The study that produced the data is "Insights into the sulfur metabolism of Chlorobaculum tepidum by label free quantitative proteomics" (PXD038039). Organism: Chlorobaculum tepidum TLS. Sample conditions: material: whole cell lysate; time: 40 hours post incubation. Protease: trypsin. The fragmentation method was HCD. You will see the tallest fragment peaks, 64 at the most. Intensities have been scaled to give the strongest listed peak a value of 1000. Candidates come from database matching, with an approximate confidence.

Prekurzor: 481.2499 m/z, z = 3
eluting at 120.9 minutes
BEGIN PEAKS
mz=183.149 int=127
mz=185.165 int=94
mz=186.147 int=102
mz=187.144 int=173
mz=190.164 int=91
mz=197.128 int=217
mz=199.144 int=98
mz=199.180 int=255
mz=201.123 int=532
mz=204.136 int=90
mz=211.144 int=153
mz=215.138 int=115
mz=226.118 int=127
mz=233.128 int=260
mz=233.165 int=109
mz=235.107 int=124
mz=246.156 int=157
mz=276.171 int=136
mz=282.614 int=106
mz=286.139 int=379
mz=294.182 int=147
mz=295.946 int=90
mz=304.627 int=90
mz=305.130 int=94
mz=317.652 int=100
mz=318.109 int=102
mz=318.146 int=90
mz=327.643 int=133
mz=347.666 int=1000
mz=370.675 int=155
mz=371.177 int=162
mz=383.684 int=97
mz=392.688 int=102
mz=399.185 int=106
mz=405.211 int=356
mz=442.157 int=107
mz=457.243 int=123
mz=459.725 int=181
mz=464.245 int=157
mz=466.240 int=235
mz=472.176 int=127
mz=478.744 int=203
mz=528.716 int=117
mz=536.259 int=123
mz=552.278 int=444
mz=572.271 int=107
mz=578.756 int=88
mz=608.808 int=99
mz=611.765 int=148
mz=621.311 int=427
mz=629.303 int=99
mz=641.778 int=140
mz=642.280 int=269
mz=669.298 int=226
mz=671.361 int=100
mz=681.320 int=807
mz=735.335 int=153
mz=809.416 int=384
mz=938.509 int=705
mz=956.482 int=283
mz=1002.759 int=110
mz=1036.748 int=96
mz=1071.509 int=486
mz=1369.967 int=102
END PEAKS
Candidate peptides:
1. TVGIDFKEFTER	very strong
Calculated monoisotopic mass: 1440.7249 Da; Error: +2.1 ppm; Cleavages seen: 7 of 11; Neutral mass: 1440.728 Da
Annotation: b2+ at 201.123; internal-GID at 286.139; y3+ at 405.211; y7++ at 478.744; y8++ at 536.259; y4+ at 552.278; y10++ at 621.311; y5+ at 681.320; y6+ at 809.416; y7+ at 956.482; y8+ at 1071.509